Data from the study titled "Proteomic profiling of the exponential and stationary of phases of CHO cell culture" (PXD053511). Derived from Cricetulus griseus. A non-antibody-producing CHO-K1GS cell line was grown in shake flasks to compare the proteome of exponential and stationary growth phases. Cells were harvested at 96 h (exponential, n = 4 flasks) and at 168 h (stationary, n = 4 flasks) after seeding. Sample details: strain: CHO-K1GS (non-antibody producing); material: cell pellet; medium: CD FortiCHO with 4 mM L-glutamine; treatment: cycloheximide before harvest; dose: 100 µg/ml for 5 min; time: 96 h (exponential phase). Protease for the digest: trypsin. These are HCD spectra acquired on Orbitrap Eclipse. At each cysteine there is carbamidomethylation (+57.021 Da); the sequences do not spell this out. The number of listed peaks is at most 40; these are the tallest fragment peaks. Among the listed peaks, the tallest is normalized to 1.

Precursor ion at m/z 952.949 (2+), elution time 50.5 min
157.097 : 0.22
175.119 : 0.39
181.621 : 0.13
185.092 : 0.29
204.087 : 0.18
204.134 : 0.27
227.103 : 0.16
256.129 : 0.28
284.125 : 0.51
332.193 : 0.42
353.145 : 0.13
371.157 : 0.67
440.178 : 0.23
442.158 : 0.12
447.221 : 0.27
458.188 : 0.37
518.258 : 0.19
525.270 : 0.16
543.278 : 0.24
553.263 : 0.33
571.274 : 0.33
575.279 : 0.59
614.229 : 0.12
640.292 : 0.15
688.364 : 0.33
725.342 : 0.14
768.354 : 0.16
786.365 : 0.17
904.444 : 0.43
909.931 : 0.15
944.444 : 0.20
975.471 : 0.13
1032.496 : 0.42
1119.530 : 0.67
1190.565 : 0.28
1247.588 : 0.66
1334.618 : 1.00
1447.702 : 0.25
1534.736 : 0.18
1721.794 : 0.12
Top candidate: SPADSLSGASGASELGADGAGK - 99%
Formula: C76H125N23O34; Calculated mass: 1903.8759 Da; Share of listed intensity explained: 84%; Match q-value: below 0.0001; Measured neutral mass: 1903.883 Da
Fragment ions: 157.097: a2+, 185.092: b2+, 204.134: y2+, 256.129: b3+, 284.125: int. PAD, 332.193: y4+, 353.145: b4-H2O+, 371.157: b4+, 440.178: b5-H2O+, 447.221: y5+, 458.188: b5+, 518.258: y6+, 543.278: a6+, 553.263: b6-H2O+, 571.274: b6+, 575.279: y7+, 640.292: b7-H2O+, 688.364: y8+, 768.354: b9-H2O+, 786.365: b9+, 904.444: y10+, 975.471: y11+, 1032.496: y12+, 1119.530: y13+, 1190.565: y14+, 1247.588: y15+, 1334.618: y16+, 1447.702: y17+, 1534.736: y18+